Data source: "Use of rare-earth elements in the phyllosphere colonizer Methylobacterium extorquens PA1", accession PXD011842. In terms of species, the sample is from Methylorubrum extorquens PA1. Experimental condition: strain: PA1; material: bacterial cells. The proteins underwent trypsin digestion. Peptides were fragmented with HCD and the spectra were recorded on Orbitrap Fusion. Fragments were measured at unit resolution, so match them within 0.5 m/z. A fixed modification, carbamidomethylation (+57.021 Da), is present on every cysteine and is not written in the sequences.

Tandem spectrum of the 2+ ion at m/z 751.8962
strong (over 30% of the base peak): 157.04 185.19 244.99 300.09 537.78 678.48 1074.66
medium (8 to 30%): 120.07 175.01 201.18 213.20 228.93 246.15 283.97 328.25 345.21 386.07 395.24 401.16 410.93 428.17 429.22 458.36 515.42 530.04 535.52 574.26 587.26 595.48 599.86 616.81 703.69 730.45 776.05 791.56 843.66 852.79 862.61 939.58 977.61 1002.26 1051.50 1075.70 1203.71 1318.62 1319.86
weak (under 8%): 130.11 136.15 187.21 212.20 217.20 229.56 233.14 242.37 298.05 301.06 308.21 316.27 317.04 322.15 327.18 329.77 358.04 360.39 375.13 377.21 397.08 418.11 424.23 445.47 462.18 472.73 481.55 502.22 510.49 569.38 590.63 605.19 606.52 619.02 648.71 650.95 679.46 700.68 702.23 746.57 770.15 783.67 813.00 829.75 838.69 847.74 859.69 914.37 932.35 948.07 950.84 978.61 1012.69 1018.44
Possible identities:
1. ALDEPDALYGLVAR 0.99
Chemical formula: C67H107N17O22
Calculated monoisotopic mass: 1501.7777 Da
Bonds covered: 10 of 13
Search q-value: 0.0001
Fragment assignments: 136.15 Imm-Y | 157.04 a2+ or y1-H2O+ | 185.19 b2+ | 300.09 b3+ | 327.18 y3-H2O+ | 328.25 y3-NH3+ | 345.21 y3+ | 401.16 a4+ | 429.22 b4+ | 458.36 y4+ | 515.42 y5+ | 537.78 y10++ | 678.48 y6+ | 679.46 y6+ iso1 | 791.56 y7+ | 862.61 y8+ | 977.61 y9+ | 978.61 y9+ iso1 | 1074.66 y10+ | 1075.70 y10+ iso1 | 1203.71 y11+ | 1318.62 y12+